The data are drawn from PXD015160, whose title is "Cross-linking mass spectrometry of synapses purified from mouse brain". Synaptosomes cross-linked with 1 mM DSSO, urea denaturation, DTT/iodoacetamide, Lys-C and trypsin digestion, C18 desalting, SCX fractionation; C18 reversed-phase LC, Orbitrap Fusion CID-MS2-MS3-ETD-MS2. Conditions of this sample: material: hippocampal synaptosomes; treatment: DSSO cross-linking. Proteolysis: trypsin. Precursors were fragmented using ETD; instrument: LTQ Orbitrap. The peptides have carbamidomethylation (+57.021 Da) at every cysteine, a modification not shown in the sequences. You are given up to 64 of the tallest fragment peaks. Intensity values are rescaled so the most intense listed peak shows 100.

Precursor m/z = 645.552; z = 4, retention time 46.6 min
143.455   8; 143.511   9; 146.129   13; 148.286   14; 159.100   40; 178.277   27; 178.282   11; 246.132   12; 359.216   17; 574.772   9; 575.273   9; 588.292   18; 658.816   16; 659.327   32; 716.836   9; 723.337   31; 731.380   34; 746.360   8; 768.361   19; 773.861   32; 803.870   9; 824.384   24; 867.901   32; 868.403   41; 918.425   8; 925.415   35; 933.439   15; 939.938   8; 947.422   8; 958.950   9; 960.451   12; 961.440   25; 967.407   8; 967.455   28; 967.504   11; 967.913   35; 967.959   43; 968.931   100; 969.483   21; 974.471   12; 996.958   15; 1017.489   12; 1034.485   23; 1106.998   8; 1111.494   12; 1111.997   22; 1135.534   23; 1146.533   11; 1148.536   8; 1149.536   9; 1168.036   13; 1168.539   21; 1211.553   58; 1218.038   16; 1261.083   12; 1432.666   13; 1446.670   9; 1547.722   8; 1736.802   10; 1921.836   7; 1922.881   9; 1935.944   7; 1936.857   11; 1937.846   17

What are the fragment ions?
* 159.100 = z1 +R
* 246.132 = z2 +S
* 359.216 = z3 +L
* 731.380 = z7
* 933.439 = z9 +SD
* 1034.485 = z10 +T
* 1135.534 = z11 +T
* 1432.666 = z14 +APE
* 716.836 = z14^2
* 803.870 = z16^2 +SS
* 961.440 = z19^2 +SID
* 996.958 = z20^2 +A
* 1218.038 = z24^2
* 146.129 = c1 +K
* 588.292 = c5
* 659.327 = c6 +A
* 746.360 = c7 +S
* 974.471 = c9 +ID
* 1148.536 = c11 +SS
* 574.772 = c11^2
* 658.816 = c13^2 +AP
* 723.337 = c14^2 +E
* 773.861 = c15^2 +T
* 824.384 = c16^2 +T
* 867.901 = c17^2 +S
* 925.415 = c18^2 +D
* 1936.857 = c19 +S
* 968.931 = c19^2
* 1111.494 = c22^2 +SPT
* 1168.036 = c23^2 +L
* 1211.553 = c24^2 +S
* 1922.881 = z19+H
* 575.273 = c11^2+i
* 868.403 = c17^2+i
* 1111.997 = c22^2+i
* 1149.536 = c11+i
* 1168.539 = c23^2+i
* 1937.846 = c19+i

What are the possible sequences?
* KHTGM[Oxidation]ASIDSSAPETTSDSSPTLSR (secure, 99%)

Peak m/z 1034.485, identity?
Identity of m/z 1034.485: z10 - the last 10 residues (TSDSSPTLSR), charge 1+.

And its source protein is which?
Zinc finger SWIM domain-containing protein 8 (Zswim8, Q3UHH1), residues 1139 to 1163.